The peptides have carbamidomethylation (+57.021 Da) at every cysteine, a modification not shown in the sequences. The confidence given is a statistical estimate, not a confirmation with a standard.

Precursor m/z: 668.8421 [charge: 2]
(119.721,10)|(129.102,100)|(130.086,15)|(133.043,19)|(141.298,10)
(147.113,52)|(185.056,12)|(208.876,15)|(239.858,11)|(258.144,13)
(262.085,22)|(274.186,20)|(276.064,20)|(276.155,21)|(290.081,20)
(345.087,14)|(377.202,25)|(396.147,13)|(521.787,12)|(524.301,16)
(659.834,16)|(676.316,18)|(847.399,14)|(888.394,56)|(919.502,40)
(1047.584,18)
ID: CEKGTTAVLTEK
How sure: 99%
Next best: none close
Theoretical neutral mass: 1335.6704 Da
Intensity explained: 65%
Backbone bonds with an ion: 6 of 11
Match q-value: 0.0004
Species: Homo sapiens
Stretches of unproven order: C1-E2, G4-V8
Ion assignments: 129.102 y1-H2O | 130.086 y1-NH3 | 133.043 a1 | 147.113 y1 | 258.144 y2-H2O | 262.085 a2 | 276.155 y2 | 290.081 b2 | 377.202 y3 | 524.301 y10^2+ | 659.834 parent-H2O^2+ | 847.399 b8 | 919.502 y9 | 1047.584 y10

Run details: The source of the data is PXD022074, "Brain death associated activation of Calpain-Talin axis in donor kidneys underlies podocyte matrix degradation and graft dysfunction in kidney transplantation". The sample was prepared from Homo sapiens. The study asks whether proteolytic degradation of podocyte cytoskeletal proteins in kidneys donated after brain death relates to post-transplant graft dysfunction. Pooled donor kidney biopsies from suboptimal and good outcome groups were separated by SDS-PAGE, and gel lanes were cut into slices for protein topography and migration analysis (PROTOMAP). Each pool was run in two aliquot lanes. Conditions of this sample: run type: fraction series; material: kidney cortex biopsy, pooled; fraction: gel slice 18. Protease: trypsin. Recorded on Q Exactive HF.